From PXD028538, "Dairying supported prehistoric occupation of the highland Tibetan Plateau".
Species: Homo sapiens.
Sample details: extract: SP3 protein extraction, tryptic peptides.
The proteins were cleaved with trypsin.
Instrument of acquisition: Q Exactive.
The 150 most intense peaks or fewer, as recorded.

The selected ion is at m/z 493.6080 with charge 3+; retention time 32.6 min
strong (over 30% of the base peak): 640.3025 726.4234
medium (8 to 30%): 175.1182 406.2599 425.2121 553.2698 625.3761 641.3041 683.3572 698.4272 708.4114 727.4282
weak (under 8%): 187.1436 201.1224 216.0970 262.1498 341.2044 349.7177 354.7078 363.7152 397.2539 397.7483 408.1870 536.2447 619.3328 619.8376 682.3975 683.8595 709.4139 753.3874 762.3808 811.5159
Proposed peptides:
1. LQRLNTLSQYSR - near certain, 99%
Elemental formula: C63H107N21O20
Monoisotopic mass: 1477.8001 Da
Intensity explained: 90%
Fragment matches: {"175.1182": "y1 +R", "262.1498": "y2 +S", "425.2121": "y3 +Y", "553.2698": "y4 +Q", "640.3025": "y5 +S", "753.3874": "y6 +L", "619.3328": "y10++", "683.3572": "y11++ +Q", "625.3761": "b5", "726.4234": "b6 +T", "363.7152": "b6++", "408.1870": "y3-NH3", "536.2447": "y4-NH3", "708.4114": "b6-H2O", "354.7078": "b6-H2O++", "698.4272": "a6", "201.1224": "internal LS", "216.0970": "internal NT", "619.8376": "y10++ 13C", "641.3041": "y5 13C", "683.8595": "y11++ 13C", "709.4139": "b6-H2O 13C", "727.4282": "b6 13C"}